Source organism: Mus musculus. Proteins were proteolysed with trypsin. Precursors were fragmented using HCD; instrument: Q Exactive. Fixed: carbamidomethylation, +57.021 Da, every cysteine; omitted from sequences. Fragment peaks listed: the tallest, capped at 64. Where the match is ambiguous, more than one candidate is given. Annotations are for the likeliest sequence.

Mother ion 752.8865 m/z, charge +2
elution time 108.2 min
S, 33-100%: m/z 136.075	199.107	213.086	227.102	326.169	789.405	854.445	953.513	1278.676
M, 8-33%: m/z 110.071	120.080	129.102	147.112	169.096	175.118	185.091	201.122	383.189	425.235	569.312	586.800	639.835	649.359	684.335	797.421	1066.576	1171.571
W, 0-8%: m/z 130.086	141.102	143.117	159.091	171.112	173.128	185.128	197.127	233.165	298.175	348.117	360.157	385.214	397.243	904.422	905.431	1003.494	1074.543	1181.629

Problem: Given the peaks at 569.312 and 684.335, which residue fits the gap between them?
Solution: A residue mass of 115.027, that of aspartate (D), matches the observed gap of 115.023.

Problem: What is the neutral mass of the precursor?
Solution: Using (m/z − 1.00728) × 2, the mass is 1503.758 Da.

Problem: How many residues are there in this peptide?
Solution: 14 residues.

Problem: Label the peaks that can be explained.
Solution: 175.118 -> y1, 569.312 -> y5, 684.335 -> y6, 797.421 -> y7, 854.445 -> y8, 953.513 -> y9, 1181.629 -> y11, 1278.676 -> y12, 639.835 -> y12 2+, 227.102 -> b2, 199.107 -> a2, 143.117 -> internal GL-CO, 171.112 -> internal GL, 185.091 -> internal PD-CO, 213.086 -> internal PD, 326.169 -> internal PDI, 425.235 -> internal PDIV, 110.071 -> imm H

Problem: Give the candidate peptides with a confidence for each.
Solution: PEPDIVGLDSGHIR
Match confidence: probable

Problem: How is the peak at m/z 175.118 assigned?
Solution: mz=175.118; ion=y1; description=the last residue (R), charge 1+

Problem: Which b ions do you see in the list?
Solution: b2.

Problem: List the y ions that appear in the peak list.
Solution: y1, y5, y6, y7, y8, y9, y11 and y12.

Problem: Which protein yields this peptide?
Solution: Thiosulfate sulfurtransferase (Tst, P52196), residues 193 to 206.